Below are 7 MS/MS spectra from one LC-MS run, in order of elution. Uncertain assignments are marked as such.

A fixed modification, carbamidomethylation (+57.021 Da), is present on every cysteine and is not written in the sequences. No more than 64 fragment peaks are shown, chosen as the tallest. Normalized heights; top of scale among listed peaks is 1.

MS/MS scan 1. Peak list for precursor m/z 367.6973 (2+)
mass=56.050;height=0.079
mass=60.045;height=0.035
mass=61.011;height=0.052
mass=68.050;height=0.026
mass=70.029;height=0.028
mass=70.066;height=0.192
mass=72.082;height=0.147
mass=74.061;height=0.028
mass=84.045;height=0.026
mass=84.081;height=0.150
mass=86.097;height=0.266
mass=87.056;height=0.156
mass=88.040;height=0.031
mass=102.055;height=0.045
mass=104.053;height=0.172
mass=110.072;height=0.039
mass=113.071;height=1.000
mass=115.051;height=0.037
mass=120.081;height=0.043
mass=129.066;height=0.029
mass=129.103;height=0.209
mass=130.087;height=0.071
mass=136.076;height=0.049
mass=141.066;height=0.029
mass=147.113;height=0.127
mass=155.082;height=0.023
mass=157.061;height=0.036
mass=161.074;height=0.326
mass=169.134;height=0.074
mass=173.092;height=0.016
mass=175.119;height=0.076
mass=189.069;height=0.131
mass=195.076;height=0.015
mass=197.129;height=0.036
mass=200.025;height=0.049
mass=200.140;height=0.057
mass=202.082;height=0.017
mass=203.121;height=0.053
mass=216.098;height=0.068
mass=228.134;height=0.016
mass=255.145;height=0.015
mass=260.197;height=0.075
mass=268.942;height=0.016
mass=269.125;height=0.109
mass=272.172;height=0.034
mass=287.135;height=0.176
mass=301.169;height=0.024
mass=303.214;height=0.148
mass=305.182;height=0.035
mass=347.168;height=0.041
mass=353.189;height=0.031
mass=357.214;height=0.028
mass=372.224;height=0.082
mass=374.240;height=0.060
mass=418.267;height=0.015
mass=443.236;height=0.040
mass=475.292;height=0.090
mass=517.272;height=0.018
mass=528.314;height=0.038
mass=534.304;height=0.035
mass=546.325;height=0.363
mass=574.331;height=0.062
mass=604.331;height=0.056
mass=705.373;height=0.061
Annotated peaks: 147.11 [y1+ +K], 260.20 [y2+ +I], 374.24 [y3+ +N], 475.29 [y4+ +T], 546.33 [y5+ +A], 189.07 [b2+ +GM], 129.10 [y1-H2O+], 130.09 [y1-NH3+], 357.21 [y3-NH3+], 528.31 [y5-H2O+], 161.07 [a2+], 269.13 [ATN-H2O internal], 287.14 [ATN internal], 74.06 [Imm-T], 84.08 [Imm-K-NH3], 86.10 [Imm-L/I], 87.06 [Imm-N], 104.05 [Imm-M]
Peptide call: GMATNIK, 0.90
Chemical formula: C30H55N9O10S
Theoretical neutral mass: 733.3793 Da
Mass error: +1.1 ppm
Observed mass: 733.380 Da

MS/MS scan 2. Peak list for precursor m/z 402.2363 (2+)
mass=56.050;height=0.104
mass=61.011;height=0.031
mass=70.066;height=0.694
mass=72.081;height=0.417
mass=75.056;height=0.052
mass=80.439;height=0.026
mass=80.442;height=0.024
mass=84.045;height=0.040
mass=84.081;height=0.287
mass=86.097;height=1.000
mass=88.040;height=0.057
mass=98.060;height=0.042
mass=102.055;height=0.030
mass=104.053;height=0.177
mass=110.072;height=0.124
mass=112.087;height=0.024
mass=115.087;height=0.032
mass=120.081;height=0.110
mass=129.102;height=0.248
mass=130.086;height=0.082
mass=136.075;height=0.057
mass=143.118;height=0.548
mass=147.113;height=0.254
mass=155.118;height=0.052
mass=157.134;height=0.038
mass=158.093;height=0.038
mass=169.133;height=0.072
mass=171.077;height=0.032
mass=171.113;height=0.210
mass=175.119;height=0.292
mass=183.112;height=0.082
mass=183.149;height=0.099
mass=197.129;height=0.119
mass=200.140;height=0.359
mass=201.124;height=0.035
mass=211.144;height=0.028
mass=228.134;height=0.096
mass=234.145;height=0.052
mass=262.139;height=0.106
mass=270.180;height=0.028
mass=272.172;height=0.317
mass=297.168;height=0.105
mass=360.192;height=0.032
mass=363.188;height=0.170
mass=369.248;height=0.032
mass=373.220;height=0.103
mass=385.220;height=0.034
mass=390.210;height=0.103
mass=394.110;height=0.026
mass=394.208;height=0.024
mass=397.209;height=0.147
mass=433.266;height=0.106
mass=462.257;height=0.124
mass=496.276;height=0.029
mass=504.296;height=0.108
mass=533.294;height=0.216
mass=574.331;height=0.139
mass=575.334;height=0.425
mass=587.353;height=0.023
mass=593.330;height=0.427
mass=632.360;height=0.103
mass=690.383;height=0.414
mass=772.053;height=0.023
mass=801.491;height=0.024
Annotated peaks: 147.11 [y1+ +K], 234.15 [y2+ +S], 397.21 [y3+ +Y], 496.28 [y4+ +V], 593.33 [y5+ +P], 297.17 [y5++], 690.38 [y6+ +P], 211.14 [b2+ +IP], 129.10 [y1-H2O+], 130.09 [y1-NH3+], 183.15 [a2+], 169.13 [PV-CO internal], 197.13 [PV internal], 360.19 [PVY internal], 70.07 [Imm-P], 72.08 [Imm-V], 84.08 [Imm-K-NH3], 86.10 [Imm-L/I], 136.08 [Imm-Y]
Peptide call: IPPVYSK, 0.95
Chemical formula: C39H62N8O10
Theoretical neutral mass: 802.4589 Da
Mass error: -1.0 ppm
Observed mass: 802.458 Da
Likely co-fragmented peptide: GIVAVTDK (2+), giving 171.11 [b2+], 262.14 [y2+], 270.18 [b3+], 363.19 [y3+], 462.26 [y4+], 533.29 [y5+], 632.36 [y6+]

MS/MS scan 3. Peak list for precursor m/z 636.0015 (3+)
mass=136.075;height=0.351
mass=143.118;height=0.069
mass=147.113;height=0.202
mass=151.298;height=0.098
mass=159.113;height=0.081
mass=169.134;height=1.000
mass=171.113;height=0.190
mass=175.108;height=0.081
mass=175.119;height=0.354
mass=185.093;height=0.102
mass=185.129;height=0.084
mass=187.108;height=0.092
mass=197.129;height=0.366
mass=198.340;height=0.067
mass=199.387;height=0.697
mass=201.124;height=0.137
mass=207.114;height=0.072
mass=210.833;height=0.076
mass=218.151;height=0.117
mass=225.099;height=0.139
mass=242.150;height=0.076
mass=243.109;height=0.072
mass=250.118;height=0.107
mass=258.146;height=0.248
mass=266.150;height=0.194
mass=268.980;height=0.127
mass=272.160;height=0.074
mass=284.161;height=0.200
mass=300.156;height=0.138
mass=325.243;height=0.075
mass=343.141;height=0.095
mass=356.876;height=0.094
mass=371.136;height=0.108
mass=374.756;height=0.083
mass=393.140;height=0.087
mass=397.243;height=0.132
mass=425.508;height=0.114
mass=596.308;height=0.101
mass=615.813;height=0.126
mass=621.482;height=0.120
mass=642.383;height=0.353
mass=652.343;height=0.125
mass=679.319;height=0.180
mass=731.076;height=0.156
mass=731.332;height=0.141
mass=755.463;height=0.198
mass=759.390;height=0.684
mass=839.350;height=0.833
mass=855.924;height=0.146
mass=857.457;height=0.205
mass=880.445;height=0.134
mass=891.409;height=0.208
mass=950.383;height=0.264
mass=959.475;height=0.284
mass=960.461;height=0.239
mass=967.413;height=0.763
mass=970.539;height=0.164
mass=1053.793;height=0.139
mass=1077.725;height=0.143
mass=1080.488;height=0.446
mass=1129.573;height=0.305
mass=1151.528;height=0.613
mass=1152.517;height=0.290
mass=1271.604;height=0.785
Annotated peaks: 175.12 [y1+ +R], 679.32 [y5+], 839.35 [y6+ +C], 967.41 [y7+ +Q], 1080.49 [y8+ +L], 1151.53 [y9+ +A], 642.38 [b6+], 755.46 [b7+ +I], 950.38 [y7-NH3+], 880.45 [y15-H2O++], 284.16 [b3-NH3+], 272.16 [TAV internal], 300.16 [AVE internal]
Peptide call: KTAVELIALQCSECKR, 0.90
Chemical formula: C79H140N24O26S2
Theoretical neutral mass: 1904.9812 Da
Mass error: +0.8 ppm
Observed mass: 1904.983 Da

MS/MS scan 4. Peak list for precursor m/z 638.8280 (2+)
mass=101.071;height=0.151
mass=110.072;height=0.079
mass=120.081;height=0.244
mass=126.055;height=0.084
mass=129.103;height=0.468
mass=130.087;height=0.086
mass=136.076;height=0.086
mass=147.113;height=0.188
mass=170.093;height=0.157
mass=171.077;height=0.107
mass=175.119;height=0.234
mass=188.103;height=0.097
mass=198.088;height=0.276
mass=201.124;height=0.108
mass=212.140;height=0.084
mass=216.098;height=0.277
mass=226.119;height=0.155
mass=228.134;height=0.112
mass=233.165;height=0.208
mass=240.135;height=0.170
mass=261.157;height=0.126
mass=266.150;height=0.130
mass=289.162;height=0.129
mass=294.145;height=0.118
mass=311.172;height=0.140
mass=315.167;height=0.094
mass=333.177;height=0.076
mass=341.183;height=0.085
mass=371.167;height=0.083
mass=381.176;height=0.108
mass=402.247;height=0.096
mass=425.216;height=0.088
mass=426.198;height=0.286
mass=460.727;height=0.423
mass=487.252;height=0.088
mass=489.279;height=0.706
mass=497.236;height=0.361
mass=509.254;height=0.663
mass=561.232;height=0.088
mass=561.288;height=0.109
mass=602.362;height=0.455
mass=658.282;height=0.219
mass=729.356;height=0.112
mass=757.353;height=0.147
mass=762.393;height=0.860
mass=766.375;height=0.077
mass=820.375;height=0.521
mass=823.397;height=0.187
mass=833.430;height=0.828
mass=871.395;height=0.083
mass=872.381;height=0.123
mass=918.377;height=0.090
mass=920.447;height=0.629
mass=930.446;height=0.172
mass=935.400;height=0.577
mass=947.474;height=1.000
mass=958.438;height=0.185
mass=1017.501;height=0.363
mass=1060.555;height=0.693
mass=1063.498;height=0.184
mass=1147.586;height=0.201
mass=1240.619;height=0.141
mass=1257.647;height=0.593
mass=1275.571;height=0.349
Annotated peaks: no ion series assigned
Peptide call: no reliable match
Observed mass: 1275.641 Da
Some peaks fit a peptide that may have been co-isolated: QSLNACISLNR (2+), giving 175.12 [y1+], 216.10 [b2+], 289.16 [y2+], 402.25 [y3+], 489.28 [y4+], 602.36 [y5+], 762.39 [y6+], 833.43 [y7+], 947.47 [y8+], 1060.56 [y9+], 1147.59 [y10+]

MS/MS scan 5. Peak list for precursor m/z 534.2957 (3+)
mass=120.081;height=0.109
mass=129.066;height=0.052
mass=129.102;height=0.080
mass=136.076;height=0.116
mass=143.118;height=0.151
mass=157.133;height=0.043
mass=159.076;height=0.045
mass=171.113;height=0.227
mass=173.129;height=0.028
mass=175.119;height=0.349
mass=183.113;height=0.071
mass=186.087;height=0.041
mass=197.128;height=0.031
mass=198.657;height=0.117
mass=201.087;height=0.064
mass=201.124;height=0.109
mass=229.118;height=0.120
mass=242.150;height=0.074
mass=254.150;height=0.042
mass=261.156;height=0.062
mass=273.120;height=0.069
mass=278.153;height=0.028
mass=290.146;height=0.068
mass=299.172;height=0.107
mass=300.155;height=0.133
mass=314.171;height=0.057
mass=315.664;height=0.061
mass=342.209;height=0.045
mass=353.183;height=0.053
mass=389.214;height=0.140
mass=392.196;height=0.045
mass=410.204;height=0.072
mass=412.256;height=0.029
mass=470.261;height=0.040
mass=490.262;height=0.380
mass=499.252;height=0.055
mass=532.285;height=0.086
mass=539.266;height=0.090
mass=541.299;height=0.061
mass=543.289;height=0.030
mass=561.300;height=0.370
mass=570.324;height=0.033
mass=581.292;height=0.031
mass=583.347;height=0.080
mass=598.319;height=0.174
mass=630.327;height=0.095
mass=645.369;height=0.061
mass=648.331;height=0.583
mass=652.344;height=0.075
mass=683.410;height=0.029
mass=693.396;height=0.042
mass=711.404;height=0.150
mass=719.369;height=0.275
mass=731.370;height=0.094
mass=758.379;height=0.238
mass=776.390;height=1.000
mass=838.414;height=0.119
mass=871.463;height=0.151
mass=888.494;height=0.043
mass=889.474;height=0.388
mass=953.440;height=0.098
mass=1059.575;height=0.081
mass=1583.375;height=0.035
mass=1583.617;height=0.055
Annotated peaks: 175.12 [y1+ +R], 290.15 [y2+ +D], 389.21 [y3+ +V], 490.26 [y4+ +T], 561.30 [y5+ +A], 648.33 [y6+ +S], 719.37 [y7+ +A], 776.39 [y8+ +G], 889.47 [y9+ +L], 1059.58 [y11+ +GI], 171.11 [b2+ +VA], 300.16 [b3+ +E], 541.30 [b5+ +LQ], 598.32 [b6+ +G], 711.40 [b7+ +I], 273.12 [y2-NH3+], 543.29 [y5-H2O+], 630.33 [y6-H2O+], 315.66 [y6-H2O++], 758.38 [y8-H2O+], 871.46 [y9-H2O+], 581.29 [b6-NH3+], 693.40 [b7-H2O+], 143.12 [a2+], 570.32 [a6+], 683.41 [a7+], 129.07 [GA internal], 159.08 [AS internal], 173.13 [TV-CO internal], 183.11 [TV-H2O internal], 186.09 [QG internal], 201.09 [AE internal], 201.12 [TV internal], 242.15 [LQ internal], 299.17 [LQG internal], 314.17 [AEL internal], 412.26 [LQGI internal]
Peptide call: VAELQGILGASATVDR as its M+1 isotope, 0.90
Chemical formula: C68H118N20O24
Theoretical neutral mass: 1598.8628 Da
Observed mass: 1599.865 Da (M+1 peak)

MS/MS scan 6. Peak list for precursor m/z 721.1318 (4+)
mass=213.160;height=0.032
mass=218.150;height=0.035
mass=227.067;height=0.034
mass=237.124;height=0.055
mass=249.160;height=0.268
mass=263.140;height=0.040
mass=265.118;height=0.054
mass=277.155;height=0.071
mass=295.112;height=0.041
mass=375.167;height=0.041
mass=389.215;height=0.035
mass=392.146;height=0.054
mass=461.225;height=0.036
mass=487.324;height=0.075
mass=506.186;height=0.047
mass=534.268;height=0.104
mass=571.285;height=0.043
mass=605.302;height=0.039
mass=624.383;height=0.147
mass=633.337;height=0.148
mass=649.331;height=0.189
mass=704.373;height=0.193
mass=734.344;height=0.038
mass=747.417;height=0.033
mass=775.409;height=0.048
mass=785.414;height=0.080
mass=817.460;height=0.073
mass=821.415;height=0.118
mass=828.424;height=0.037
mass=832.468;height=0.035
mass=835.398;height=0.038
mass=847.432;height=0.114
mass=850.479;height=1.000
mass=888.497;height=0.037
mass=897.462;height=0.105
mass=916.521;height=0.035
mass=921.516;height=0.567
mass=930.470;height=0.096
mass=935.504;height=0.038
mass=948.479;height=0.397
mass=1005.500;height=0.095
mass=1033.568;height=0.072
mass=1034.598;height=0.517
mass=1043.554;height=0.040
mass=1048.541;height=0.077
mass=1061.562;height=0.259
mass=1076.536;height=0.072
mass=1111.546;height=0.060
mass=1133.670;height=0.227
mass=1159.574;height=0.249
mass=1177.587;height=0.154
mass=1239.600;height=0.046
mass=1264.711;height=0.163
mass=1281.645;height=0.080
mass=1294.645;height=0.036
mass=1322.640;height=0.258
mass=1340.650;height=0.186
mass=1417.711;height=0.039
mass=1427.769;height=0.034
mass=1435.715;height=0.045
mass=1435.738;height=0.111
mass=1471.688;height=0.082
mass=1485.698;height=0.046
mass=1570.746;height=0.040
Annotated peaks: 218.15 [y2+ +AK], 487.32 [y5+ +GLV], 624.38 [y6+ +H], 850.48 [y8+ +PE], 921.52 [y9+ +A], 1034.60 [y10+ +L], 1133.67 [y11+ +V], 1264.71 [y12+ +M], 1427.77 [y13+ +Y], 277.16 [b2+ +IY], 847.43 [b7+], 948.48 [b8+ +T], 1061.56 [b9+ +L], 1281.65 [b11+ +YG], 832.47 [y8-H2O+], 930.47 [b8-H2O+], 1043.55 [b9-H2O+], 1435.72 [b13-H2O+], 249.16 [a2+], 1033.57 [a9+], 213.16 [VL internal], 237.12 [YT-CO internal], 265.12 [YT internal], 295.11 [YM internal], 534.27 [PEHGL internal], 633.34 [PEHGLV internal]
Peptide call: IYTTRPDTLYGATYMVLAPEHGLVAK as its M+1 isotope, 0.90
Chemical formula: C132H206N32O38S
Theoretical neutral mass: 2879.4892 Da
Observed mass: 2880.498 Da (M+1 peak)

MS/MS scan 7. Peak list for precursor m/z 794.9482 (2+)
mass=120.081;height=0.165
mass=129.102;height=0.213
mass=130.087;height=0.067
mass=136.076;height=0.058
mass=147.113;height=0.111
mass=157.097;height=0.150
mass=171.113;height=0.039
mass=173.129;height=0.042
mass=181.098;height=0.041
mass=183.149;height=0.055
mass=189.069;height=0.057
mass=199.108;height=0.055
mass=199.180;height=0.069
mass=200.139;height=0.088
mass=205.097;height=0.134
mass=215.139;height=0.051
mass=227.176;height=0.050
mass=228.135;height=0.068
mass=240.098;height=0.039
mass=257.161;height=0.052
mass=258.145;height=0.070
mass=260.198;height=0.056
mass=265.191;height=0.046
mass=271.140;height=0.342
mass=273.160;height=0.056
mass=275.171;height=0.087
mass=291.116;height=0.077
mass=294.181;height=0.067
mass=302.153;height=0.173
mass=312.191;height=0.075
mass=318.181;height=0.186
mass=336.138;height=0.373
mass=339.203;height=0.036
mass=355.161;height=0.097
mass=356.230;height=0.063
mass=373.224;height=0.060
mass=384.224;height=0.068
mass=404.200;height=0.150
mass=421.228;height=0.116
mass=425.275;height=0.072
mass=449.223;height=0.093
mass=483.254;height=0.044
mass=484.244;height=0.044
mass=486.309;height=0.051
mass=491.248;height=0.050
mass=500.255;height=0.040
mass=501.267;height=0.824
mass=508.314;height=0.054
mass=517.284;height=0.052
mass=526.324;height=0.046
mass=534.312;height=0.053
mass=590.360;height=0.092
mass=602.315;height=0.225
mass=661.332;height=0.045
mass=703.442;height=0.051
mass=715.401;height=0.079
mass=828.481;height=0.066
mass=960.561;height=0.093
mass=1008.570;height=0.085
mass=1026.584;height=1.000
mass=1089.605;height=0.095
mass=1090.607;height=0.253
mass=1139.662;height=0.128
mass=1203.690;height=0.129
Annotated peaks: no ion series assigned
Peptide call: no confident match
Observed mass: 1587.882 Da

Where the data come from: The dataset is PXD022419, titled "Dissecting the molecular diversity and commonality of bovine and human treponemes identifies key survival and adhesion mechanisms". Sample conditions: organism: Treponema phagedenis; material: cell pellet. Peptides were produced with trypsin as the protease. The instrument used was Q Exactive.